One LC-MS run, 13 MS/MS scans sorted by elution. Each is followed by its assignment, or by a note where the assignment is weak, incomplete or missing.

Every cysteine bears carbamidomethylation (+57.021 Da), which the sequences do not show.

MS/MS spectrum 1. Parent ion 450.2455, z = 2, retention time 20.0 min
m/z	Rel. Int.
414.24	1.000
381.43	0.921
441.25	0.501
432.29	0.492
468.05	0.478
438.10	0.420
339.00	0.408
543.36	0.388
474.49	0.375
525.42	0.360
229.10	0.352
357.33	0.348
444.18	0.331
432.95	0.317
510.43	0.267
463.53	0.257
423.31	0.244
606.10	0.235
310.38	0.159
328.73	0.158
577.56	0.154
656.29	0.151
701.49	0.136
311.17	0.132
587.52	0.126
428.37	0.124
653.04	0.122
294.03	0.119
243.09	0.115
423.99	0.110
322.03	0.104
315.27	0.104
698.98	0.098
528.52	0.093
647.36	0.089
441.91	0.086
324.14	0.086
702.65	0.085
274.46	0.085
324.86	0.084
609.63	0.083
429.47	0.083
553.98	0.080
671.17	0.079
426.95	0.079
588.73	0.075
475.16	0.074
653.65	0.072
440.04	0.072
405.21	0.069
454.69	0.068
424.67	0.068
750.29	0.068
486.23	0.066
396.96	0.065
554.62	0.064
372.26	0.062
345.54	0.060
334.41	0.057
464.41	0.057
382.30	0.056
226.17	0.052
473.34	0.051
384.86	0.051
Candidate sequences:
1. ENLEGKPL - 98%
PTMs: none | Termini: one end was not made by the enzyme
Interpreted peaks:
mz,ion
226.17,b2-H2O
229.10,y2
328.73,y6^2+
357.33,y3 or b3
414.24,y4
441.25,precursor-H2O^2+
486.23,b4
543.36,y5
656.29,y6
750.29,b7-H2O

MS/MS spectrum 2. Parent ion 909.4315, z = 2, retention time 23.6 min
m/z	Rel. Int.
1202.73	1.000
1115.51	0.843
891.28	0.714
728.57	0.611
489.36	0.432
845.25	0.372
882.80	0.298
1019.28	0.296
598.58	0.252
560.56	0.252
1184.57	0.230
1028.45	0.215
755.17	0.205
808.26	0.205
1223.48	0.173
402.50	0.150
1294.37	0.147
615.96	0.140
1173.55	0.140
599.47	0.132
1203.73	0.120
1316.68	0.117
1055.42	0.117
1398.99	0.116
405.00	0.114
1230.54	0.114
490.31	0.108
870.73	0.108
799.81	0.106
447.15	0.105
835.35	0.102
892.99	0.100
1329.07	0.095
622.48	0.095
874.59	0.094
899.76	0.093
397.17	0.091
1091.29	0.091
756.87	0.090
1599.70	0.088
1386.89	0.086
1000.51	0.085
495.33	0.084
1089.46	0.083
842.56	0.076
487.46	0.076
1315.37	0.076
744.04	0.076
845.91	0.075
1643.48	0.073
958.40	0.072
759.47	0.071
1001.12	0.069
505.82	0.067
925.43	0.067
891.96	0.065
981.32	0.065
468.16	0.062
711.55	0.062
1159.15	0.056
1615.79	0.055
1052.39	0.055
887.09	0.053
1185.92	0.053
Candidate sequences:
1. AMENGISDGTNPAASINR - 99%
PTMs: none | Protein's organism: Anaerotignum neopropionicum | Termini: one end was not made by the enzyme
Interpreted peaks:
mz,ion
402.50,y3
489.36,y4
490.31,y4 13C
560.56,y5
598.58,b6-H2O
711.55,y7-NH3
728.57,y7
744.04,y15^2+
842.56,y8
925.43,y9-H2O
958.40,b10-H2O
1000.51,y10
1115.51,y11
1202.73,y12
1203.73,y12 13C

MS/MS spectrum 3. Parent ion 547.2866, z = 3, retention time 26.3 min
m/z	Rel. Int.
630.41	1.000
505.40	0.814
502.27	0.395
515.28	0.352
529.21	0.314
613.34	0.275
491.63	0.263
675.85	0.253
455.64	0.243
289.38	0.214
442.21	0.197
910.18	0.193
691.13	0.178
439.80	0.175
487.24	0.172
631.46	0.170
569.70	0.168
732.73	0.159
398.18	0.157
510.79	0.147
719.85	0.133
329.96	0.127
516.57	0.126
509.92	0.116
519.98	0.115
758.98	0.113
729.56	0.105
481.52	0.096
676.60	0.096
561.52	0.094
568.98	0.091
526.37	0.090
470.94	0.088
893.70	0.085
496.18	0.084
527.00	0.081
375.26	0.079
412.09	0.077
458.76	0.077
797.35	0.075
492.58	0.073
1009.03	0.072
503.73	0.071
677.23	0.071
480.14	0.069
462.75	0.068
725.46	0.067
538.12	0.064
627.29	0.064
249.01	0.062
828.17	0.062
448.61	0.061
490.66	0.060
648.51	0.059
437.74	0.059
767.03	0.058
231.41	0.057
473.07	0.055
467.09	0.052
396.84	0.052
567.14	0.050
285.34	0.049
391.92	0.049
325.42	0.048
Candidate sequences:
1. ANIHVDM[+15.9949]IVQNVNR isolated at M+1 - 98%
PTMs: oxidation on M7
Interpreted peaks:
mz,ion
289.38,y2
455.64,b8^2+
502.27,y4
505.40,b9^2+
569.70,b10^2+
613.34,y5-NH3
630.41,y5
631.46,y5 13C
675.85,b12^2+
729.56,y6
797.35,b7

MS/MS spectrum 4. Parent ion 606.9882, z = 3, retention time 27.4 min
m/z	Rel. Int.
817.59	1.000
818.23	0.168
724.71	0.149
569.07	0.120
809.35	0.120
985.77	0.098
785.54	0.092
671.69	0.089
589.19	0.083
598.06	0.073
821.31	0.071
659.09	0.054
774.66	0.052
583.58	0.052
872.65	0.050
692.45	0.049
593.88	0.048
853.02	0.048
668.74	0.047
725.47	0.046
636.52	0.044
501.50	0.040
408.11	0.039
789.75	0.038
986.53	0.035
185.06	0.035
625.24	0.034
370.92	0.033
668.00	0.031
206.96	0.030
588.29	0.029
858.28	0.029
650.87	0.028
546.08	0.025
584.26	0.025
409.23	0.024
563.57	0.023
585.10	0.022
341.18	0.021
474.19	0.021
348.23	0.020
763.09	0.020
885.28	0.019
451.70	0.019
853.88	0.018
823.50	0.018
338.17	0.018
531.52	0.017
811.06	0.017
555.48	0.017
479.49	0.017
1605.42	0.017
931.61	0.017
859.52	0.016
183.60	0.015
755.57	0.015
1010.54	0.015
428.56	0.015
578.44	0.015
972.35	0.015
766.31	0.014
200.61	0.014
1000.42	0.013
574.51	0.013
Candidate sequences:
1. LAGEIM[+15.9949]DALNNSGAAVKK isolated at M+1 - 70%
Interpreted peaks:
mz,ion
185.06,b2
501.50,y10^2+
569.07,y17^3+
668.00,y13^2+
724.71,y14^2+
774.66,y8
809.35,y16-NH3^2+
817.59,y16^2+
853.02,y17^2+

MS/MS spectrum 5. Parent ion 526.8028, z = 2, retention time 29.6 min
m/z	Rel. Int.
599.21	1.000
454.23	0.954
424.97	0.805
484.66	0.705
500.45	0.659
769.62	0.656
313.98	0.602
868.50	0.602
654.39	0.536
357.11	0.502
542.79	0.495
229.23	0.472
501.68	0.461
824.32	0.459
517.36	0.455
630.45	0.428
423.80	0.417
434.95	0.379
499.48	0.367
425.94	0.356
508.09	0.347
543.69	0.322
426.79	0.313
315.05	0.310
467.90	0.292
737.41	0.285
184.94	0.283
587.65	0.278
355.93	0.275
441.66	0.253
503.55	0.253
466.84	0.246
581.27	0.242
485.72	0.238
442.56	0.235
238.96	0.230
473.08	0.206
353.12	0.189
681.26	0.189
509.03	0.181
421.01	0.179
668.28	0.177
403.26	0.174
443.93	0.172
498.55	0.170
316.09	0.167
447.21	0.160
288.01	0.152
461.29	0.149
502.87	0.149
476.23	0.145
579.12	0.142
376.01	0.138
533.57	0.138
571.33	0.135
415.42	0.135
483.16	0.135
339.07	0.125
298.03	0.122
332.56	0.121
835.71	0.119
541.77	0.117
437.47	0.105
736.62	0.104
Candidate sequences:
1. ALVDEAPKPL - 99%
PTMs: none | Protein's organism: Acetobacterium wieringae | Termini: one end was not made by the enzyme
Interpreted peaks:
mz,ion
184.94,b2
229.23,y2
357.11,y3
434.95,y8^2+
454.23,y4
581.27,b6-H2O
599.21,b6
654.39,y6
769.62,y7
824.32,b8
868.50,y8

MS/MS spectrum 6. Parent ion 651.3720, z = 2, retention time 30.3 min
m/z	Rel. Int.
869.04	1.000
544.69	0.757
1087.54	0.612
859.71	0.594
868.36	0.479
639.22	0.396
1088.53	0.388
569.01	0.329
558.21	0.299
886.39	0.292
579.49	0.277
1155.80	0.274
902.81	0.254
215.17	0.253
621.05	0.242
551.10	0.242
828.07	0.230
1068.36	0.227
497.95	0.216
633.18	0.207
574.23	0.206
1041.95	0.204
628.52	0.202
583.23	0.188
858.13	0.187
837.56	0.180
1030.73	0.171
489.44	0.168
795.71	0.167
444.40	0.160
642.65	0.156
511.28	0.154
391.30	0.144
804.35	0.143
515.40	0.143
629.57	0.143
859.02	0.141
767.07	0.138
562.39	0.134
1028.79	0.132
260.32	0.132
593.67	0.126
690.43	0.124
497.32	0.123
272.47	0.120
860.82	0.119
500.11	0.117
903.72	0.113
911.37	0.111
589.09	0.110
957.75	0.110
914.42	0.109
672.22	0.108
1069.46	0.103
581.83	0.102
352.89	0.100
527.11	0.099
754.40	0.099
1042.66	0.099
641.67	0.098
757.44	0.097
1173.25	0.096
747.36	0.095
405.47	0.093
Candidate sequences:
1. TIGKDDLDIALK - 99%
PTMs: none | Protein's organism: Anaerotignum neopropionicum | Termini: one end was not made by the enzyme
Interpreted peaks:
mz,ion
215.17,b2
260.32,y2
444.40,y4
497.32,b5-H2O
515.40,b5
544.69,y10^2+
642.65,precursor-H2O^2+
1030.73,y9
1042.66,b10
1087.54,y10
1088.53,y10 13C
1155.80,b11

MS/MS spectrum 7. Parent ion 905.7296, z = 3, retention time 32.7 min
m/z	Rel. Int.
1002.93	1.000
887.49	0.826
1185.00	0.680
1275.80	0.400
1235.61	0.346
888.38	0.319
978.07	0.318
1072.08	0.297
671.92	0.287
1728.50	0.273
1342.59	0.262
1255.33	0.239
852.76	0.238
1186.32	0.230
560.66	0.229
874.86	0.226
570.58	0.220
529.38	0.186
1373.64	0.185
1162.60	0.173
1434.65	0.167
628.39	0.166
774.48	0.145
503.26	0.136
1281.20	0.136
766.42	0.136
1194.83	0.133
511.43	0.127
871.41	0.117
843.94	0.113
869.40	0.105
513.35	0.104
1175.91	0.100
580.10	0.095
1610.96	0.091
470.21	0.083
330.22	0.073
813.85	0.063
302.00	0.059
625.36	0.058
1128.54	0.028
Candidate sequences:
1. AAALDADTDDISDVSDYDDEDGVTVK - 90%
PTMs: none | Protein's organism: Anaerotignum neopropionicum | Termini: one end was not made by the enzyme
Interpreted peaks:
mz,ion
330.22,y3-NH3
503.26,y5
513.35,b6
628.39,b7 or y11^2+
671.92,y12^2+
1128.54,y21-H2O^2+
1175.91,b23-H2O^2+
1185.00,b23^2+
1194.83,y22^2+
1235.61,b24^2+
1255.33,y11
1275.80,b25-H2O^2+
1342.59,y12
1373.64,b14

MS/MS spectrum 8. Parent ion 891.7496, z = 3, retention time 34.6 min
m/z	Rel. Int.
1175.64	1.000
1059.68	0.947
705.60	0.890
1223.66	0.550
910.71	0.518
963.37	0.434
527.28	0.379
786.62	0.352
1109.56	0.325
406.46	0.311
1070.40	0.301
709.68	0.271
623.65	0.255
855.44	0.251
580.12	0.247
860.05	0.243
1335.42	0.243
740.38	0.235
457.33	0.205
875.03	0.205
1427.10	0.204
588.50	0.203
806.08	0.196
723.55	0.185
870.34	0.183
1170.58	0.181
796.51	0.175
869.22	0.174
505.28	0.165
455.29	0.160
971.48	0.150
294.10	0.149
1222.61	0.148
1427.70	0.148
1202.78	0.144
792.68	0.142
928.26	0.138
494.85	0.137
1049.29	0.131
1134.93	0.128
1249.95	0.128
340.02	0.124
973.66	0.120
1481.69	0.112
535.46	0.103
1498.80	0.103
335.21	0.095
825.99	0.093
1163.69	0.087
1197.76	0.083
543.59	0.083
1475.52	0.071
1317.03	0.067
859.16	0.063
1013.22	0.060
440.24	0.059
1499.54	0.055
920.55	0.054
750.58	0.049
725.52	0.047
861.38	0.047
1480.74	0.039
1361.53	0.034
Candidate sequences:
1. TGANLVDDGLKIN[+0.9840]DAPDEEGLEACR - 85%
PTMs: deamidation on N13 | Protein's organism: Acetobacterium wieringae
Interpreted peaks:
mz,ion
335.21,y2
406.46,y3
440.24,b5-NH3
457.33,b5
535.46,y4
588.50,y10^2+
705.60,y6
786.62,b8
920.55,b18^2+
963.37,y8
1059.68,y19^2+
1070.40,b21^2+
1134.93,b22^2+
1175.64,y10
1197.76,b12
1222.61,y22^2+
1361.53,y12
1427.70,b14
1498.80,b15

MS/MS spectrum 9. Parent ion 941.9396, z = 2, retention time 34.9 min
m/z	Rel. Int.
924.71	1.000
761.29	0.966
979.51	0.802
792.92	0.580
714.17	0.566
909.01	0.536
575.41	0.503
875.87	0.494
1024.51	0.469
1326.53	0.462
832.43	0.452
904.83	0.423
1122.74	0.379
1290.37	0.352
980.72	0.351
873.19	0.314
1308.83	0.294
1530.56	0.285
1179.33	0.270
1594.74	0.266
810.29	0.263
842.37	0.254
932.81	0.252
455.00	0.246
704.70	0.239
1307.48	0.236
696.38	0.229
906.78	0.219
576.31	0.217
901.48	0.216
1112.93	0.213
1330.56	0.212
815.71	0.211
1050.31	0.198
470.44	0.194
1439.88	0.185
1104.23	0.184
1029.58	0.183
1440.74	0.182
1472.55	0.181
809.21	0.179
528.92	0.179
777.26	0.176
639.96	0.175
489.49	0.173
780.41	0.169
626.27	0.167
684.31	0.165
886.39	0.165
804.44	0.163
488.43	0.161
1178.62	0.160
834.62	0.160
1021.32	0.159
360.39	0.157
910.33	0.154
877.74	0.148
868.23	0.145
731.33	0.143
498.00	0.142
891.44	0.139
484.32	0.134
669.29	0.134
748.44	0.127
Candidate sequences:
1. TLN[+0.9840]NLM[+15.9949]EAFAGESQANR - 60%
2. TLNN[+0.9840]LM[+15.9949]EAFAGESQANR - 35%
Interpreted peaks (first sequence):
mz,ion
360.39,y3
470.44,y4-H2O
488.43,y4
575.41,y5
576.31,y5 13C
761.29,y7
832.43,y8
886.39,b8-H2O
891.44,y16^2+
932.81,precursor-H2O^2+
979.51,y9
1050.31,y10
1122.74,b10
1326.53,y12
1439.88,y13
1440.74,y13 13C
1594.74,b15

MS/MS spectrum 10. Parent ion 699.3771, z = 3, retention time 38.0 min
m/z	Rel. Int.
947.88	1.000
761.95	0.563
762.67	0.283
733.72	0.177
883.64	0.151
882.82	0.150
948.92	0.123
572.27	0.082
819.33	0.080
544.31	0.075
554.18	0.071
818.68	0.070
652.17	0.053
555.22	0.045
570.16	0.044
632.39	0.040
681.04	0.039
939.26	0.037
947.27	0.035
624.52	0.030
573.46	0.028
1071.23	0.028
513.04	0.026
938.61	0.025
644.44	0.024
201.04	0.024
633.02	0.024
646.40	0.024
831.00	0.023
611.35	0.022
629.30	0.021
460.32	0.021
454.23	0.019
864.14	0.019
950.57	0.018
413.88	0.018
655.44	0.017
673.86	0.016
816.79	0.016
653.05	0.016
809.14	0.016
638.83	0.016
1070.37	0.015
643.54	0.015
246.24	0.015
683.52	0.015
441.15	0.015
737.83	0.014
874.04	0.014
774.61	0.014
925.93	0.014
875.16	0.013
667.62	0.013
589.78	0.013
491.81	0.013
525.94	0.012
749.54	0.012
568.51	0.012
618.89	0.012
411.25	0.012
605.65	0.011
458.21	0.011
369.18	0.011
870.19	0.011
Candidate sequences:
1. SIEEIGYYDPTKEPIVLK isolated at M+2 - 99%
PTMs: none | Protein's organism: Anaerotignum neopropionicum
Interpreted peaks:
mz,ion
201.04,b2
513.04,y9^2+
544.31,a5
572.27,b5
573.46,b5 13C
611.35,b6-H2O
629.30,b6
652.17,y11^2+
733.72,y12^2+
761.95,y13^2+
818.68,y14^2+
882.82,y15^2+
947.88,y16^2+

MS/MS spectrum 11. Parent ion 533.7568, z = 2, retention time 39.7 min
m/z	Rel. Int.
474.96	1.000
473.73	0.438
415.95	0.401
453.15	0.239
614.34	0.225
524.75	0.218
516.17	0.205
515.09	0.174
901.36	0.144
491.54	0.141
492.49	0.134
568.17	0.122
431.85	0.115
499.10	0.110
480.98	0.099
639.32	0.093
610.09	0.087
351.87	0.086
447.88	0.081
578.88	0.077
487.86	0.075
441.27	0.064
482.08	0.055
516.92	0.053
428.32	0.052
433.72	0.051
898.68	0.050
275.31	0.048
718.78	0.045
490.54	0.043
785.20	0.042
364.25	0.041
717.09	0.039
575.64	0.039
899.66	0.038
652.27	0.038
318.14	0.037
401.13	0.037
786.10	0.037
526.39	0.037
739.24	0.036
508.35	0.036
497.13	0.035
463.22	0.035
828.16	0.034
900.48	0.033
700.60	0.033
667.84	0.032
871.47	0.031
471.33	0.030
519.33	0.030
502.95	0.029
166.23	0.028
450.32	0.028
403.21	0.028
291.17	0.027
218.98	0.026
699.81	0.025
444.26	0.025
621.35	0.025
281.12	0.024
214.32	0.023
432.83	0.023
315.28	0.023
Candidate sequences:
1. SLNIADATDF - 99%
PTMs: none | Protein's organism: Acetobacterium wieringae | Termini: one end was not made by the enzyme
Interpreted peaks:
mz,ion
166.23,y1
281.12,y2
315.28,b3
428.32,b4
453.15,y4
499.10,b5
524.75,precursor-H2O^2+
568.17,y5
614.34,b6
639.32,y6
901.36,b9

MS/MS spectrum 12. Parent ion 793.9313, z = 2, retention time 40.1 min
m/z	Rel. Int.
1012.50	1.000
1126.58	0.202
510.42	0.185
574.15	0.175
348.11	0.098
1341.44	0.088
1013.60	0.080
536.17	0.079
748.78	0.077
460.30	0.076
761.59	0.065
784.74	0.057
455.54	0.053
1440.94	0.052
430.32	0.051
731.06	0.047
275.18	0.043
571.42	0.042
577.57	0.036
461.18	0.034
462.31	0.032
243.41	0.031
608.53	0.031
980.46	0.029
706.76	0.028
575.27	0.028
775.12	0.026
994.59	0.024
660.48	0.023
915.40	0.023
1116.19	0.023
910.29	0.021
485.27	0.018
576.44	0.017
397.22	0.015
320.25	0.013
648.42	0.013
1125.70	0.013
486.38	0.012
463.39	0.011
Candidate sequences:
1. M[+15.9949]AELIPVENLDVVK isolated at M+1 - 90%
PTMs: oxidation on M1 | Protein's organism: Acetobacterium wieringae
Interpreted peaks:
mz,ion
348.11,b3
460.30,y4
461.18,b4
574.15,b5
575.27,b5 13C
915.40,y8
994.59,y9-H2O
1012.50,y9
1013.60,y9 13C
1126.58,b10

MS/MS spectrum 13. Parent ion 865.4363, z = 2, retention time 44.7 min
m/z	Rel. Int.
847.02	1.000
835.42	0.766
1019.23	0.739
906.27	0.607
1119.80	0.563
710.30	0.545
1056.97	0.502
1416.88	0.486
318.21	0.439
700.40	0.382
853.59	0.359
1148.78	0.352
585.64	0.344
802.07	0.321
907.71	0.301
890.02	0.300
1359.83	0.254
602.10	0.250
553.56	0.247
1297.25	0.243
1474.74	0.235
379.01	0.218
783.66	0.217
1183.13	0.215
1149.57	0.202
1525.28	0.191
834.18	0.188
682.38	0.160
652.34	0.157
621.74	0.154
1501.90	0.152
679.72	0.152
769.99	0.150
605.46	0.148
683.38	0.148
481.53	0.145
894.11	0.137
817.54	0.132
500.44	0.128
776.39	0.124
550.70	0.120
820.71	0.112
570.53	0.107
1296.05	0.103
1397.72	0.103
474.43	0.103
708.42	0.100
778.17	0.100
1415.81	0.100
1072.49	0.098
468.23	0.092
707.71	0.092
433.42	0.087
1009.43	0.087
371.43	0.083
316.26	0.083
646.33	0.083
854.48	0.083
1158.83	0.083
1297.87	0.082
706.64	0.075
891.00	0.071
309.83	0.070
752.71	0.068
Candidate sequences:
1. ALEGPIELAECIDGGGK isolated at M+1 - 99%
PTMs: only the fixed ones | Protein's organism: Acetobacterium wieringae
Interpreted peaks:
mz,ion
318.21,y4
468.23,b5
679.72,y13^2+
682.38,a7
708.42,y14^2+
710.30,b7
835.42,y8
906.27,y9
1019.23,y10
1148.78,y11
1415.81,y14

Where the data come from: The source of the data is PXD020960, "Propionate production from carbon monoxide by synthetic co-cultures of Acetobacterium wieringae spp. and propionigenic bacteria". Organisms in this study: Acetobacterium wieringae and Anaerotignum neopropionicum DSM 3847. The sample: strain: Acetobacterium wieringae strain JM + Anaerotignum neopropionicum DSM 3847; material: cell pellet; treatment: carbon monoxide with 20 mM acetate; medium: basal medium with 1 mM formate, 0.1 g/L yeast extract, 20 mM acetate, CO/N2/CO2 (50:30:20) headspace; time: day 15; extract: SDS lysate, in-gel trypsin digest; fraction: gel slice 4. For digestion, trypsin was used. Tandem mass spectra were obtained on LTQ Orbitrap by means of CID fragmentation. Expect fragment mass errors of up to 0.5 m/z.